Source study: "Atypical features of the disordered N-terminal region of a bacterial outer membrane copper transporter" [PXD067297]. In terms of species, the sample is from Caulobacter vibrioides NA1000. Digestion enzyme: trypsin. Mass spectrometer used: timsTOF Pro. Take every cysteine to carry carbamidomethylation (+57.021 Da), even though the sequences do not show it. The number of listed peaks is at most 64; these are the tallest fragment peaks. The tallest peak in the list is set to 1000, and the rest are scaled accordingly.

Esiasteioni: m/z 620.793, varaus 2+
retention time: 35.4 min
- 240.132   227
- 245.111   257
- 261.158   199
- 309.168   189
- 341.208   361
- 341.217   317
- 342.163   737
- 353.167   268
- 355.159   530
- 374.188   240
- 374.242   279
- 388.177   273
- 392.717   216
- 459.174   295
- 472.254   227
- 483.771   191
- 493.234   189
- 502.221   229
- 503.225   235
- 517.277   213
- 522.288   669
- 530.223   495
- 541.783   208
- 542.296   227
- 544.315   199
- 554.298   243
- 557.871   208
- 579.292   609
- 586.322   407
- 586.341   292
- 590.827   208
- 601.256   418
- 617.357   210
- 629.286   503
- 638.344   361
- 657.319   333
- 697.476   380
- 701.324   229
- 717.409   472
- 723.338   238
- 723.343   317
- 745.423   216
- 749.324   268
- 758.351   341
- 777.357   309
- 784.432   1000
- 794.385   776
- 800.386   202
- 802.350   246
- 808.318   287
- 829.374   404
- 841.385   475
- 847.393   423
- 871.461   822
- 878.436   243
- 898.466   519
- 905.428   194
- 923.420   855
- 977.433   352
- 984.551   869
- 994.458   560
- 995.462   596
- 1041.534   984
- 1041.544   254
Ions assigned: {"b5": 579.292, "b7 +SG": 723.343, "b8 +A": 794.385, "b9 +E": 923.420, "b10 +A": 994.458, "y9-H2O": 829.374, "b8-NH3": 777.357, "b9-H2O": 905.428, "b10-NH3": 977.433, "b10 isotope": 995.462}
Plausible peptides:
1. VFFANSGAEAVE: confident
Modifications: none; Molecular formula: C56H81N13O19; Calculated mass: 1239.5772 Da; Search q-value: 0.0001; Termini: one end was not made by the enzyme